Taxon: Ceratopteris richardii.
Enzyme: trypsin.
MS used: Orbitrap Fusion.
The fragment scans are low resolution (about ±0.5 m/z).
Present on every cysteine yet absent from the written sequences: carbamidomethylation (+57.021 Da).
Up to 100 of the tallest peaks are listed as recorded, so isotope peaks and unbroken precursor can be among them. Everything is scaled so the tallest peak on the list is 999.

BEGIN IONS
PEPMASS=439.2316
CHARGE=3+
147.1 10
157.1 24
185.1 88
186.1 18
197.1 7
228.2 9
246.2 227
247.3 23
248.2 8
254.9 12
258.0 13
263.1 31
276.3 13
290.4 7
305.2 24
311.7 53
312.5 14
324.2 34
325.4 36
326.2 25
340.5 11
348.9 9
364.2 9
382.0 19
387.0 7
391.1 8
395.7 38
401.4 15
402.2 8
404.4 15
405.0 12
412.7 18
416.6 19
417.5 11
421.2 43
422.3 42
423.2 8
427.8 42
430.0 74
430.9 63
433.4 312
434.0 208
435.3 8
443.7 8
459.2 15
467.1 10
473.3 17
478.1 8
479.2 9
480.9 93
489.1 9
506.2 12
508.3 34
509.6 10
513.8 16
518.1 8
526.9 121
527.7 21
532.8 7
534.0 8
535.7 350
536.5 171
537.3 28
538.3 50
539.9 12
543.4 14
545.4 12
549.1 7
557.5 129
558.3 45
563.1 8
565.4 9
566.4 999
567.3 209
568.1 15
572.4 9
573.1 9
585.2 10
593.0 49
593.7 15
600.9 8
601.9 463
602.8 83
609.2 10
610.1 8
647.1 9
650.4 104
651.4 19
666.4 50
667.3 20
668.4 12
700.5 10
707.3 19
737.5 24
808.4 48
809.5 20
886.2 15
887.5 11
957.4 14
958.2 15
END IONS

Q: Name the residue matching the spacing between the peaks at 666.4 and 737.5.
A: Observed difference: 71.1. Matching residue: alanine (A). Residue mass: 71.0.

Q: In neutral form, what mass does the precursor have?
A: First m/z − 1.00728, then × 3: 1314.673 Da.

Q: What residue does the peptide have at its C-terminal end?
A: Lysine (K).

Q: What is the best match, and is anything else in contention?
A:
- LAWHAAGTFDVK, near certain, 99%

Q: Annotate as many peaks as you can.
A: 157.1 (a2), 185.1 (b2), 246.2 (y2), 305.2 (y5(2+)), 433.4 (p-18(3+)), 526.9 (b10-18(2+)), 535.7 (b10(2+)), 557.5 (y10-18(2+)), 566.4 (y10(2+)), 593.0 (y11-18(2+)), 601.9 (y11(2+)), 650.4 (b6), 651.4 (b6 13C), 666.4 (y6), 667.3 (y6 13C), 737.5 (y7)

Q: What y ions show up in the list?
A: y2, y5, y6, y7, y10 and y11.

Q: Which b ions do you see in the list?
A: b2, b6 and b10.